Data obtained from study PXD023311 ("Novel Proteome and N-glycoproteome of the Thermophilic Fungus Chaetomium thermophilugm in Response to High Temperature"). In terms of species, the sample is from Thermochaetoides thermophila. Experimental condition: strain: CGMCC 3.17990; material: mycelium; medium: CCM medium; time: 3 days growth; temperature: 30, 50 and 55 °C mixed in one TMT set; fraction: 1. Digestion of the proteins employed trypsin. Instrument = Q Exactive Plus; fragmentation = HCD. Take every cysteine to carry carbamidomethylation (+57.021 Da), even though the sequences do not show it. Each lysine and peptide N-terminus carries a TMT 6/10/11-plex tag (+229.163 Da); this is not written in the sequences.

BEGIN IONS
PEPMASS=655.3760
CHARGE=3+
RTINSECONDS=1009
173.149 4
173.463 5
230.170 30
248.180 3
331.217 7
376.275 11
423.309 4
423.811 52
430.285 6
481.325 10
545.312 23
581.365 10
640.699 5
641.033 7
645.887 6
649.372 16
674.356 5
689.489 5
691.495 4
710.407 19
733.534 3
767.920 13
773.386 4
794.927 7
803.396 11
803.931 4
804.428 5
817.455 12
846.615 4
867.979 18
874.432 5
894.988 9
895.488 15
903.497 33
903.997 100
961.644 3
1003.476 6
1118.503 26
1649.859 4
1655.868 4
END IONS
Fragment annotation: 423.811 y3^2 | 230.170 whole tag | 1118.503 b8 | 545.312 b3 | 710.407 y8^2 | 649.372 precursor-H2O^3 | 767.920 y9^2 | 817.455 y10^2 | 376.275 y1 | 803.396 b5 | 581.365 y6^2 | 481.325 y4^2 | 331.217 b1 | 794.927 b10^2 | 645.887 y7^2 | 1003.476 b7 | 430.285 b2 | 874.432 b6 | 674.356 b4 | 846.615 y3 | 961.644 y4 | 733.534 y2
Possible sequences:
1. TVDEEAEDLKK, 99%
PTMs: only the fixed ones
Formula: C77[13C]12H149N16[15N]3O29
Cleavages seen: 10 of 10
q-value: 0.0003
Source protein: DNA mismatch repair protein HSM3 N-terminal domain-containing protein (CTHT_0032000, G0S4X4)
Position in protein: 357-367
Taxon: Chaetomium thermophilum
Observed mass: 1963.106 Da